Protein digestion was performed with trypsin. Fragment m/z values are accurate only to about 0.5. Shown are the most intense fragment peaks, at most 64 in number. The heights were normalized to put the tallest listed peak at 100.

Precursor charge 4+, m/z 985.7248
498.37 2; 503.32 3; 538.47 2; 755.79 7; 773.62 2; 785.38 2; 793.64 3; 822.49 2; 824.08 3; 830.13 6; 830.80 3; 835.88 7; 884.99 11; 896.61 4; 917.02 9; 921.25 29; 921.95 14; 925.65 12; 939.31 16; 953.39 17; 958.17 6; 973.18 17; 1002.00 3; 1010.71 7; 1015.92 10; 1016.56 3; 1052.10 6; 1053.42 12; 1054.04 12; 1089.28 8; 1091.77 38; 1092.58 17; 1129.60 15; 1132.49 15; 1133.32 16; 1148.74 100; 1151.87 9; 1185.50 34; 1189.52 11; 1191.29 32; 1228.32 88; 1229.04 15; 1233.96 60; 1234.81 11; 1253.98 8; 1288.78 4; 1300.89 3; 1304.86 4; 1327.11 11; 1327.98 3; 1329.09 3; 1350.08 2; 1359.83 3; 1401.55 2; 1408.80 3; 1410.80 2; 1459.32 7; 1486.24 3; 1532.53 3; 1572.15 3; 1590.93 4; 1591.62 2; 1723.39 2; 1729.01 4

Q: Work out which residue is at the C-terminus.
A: Arginine, written R.

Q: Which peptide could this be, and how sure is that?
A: IQQQGLDLQTYFQISGQDETQLREQMKDDAEQR
Confidence in the match: very high
Alternatives: none in contention

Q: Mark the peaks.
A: [(498.37, "b4"), (503.32, "y4"), (824.08, "y13++"), (835.88, "y21+++"), (884.99, "y22+++"), (896.61, "b8"), (939.31, "y23+++ or y15++"), (973.18, "y24+++"), (1015.92, "y25+++"), (1053.42, "y26+++"), (1089.28, "y18++"), (1091.77, "y27+++"), (1129.60, "y28+++"), (1132.49, "y19++"), (1189.52, "y20++"), (1191.29, "y30+++"), (1233.96, "y31+++"), (1288.78, "b11"), (1327.11, "y22++")]